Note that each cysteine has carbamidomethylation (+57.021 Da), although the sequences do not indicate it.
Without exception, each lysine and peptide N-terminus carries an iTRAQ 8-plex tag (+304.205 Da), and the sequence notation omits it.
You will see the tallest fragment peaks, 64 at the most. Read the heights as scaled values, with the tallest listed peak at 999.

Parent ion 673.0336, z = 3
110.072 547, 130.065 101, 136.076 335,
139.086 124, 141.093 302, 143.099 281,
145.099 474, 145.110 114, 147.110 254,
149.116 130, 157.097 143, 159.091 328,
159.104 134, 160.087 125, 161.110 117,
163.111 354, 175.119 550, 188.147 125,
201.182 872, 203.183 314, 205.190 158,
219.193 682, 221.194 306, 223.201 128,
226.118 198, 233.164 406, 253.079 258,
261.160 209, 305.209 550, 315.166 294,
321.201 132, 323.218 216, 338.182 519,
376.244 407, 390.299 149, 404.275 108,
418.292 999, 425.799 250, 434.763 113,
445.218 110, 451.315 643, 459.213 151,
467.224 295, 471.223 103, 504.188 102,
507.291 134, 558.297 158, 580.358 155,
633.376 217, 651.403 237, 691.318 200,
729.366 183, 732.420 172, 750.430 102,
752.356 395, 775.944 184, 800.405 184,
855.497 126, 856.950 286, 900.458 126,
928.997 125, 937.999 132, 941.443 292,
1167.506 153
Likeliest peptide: IKWNDGLDEYR (99%)
Molecular formula: C77[13C]14H141N23[15N]2O26 | Calculated mass: 2016.0890 Da | Precursor error: -5.0 ppm | Intensity explained: 27% | Bond coverage: 6 of 10 | Protein: Putative bifunctional 3 (C7M84_024579, A0A423U0M4) | Order not fixed by the main ion series: W3-D5, G6-D8
Fragment matches:
175.119,y1
338.182,y2
467.224,y3
752.356,y6
1167.506,y9
800.405,y10 2+
418.292,b1
425.799,b2 2+
633.376,b5 2+
775.944,b8 2+
390.299,a1
136.076,imm Y
159.091,imm W
Further peaks fit a co-eluting peptide: ISASSVLDPDGNPQSAR/3 at m/z 673.35, with y5 558.297, y7 729.366, b5 750.430, y9 941.443

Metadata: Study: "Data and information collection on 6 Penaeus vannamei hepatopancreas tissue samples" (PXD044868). This one is from Penaeus vannamei. The sample: material: hepatopancreas; treatment: white spot syndrome virus infection; time: 12 h post infection. Protein cleavage by trypsin. Instrument used: Q Exactive HF.